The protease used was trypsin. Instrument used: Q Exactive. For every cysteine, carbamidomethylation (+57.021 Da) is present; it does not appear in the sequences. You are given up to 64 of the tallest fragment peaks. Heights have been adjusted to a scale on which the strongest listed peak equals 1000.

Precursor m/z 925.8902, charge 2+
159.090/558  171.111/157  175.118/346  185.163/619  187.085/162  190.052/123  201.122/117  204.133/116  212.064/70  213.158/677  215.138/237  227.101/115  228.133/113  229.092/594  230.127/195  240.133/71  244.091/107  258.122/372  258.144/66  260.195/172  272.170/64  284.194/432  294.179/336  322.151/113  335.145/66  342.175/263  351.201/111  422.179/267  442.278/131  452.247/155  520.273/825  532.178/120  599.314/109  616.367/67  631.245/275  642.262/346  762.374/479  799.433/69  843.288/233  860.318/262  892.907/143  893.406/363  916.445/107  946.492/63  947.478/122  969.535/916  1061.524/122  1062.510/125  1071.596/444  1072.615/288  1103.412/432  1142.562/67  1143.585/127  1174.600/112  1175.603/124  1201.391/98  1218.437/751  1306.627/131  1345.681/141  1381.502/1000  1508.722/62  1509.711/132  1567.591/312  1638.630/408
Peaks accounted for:
175.118 y1
335.145 y2
422.179 y3
642.262 y5
1103.412 y8
1218.437 y9
1381.502 y10
1567.591 y11
1638.630 y12
213.158 b2
284.194 b3
185.163 a2
159.090 imm W
Candidate sequences:
1. LVAWYDNEW[Dioxidation]GYSCR, 90%
Calculated mass: 1849.7730 Da
Precursor mass error: -3.9 ppm
Bond coverage: 9 of 13
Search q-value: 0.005
Observed mass: 1849.766 Da